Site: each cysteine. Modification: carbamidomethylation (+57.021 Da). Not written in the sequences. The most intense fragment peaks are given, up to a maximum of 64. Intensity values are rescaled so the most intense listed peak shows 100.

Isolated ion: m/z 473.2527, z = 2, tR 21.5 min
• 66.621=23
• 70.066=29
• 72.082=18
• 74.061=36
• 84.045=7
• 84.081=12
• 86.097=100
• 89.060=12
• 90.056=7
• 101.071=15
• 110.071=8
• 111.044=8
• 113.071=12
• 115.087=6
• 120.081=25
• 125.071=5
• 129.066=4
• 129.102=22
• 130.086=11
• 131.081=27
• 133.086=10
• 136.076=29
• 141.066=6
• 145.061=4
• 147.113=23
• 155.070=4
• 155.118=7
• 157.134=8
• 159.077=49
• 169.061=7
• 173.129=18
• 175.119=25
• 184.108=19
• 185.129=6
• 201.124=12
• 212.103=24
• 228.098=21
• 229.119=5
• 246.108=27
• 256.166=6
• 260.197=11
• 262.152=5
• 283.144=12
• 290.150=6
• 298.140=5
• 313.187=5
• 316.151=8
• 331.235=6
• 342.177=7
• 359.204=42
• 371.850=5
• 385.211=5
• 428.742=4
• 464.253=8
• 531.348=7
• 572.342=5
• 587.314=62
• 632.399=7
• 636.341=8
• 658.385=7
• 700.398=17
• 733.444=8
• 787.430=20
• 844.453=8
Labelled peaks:
- 175.119: y1
- 262.152: y2
- 359.204: y3
- 700.398: y6
- 787.430: y7
- 844.453: y8
- 159.077: b2
- 246.108: b3
- 342.177: y3-NH3
- 385.211: y7-H2O^2
- 141.066: b2-H2O
- 228.098: b3-H2O
- 74.061: a1
- 131.081: a2
- 464.253: precursor-H2O^2
- 145.061: int. GS
- 173.129: int. SL-CO
- 201.124: int. SL
- 229.119: int. LD
- 298.140: int. SLD-H2O
- 316.151: int. SLD
- 70.066: imm. P
- 86.097: imm. L/I
Ranked matches:
- TGSLDLPSR | very strong, 99%
Bonds covered: 6 of 8
Protein match: TonB-dependent receptor (MXAN_6579, Q1CY23)
Residues: 586-594
Species: Myxococcus xanthus
Order not shown by the fragments: L4-L6

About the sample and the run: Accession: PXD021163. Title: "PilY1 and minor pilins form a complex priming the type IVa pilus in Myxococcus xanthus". Sample: Myxococcus xanthus DK 1622. Proteins were proteolysed with trypsin. The instrument in this experiment was Q Exactive.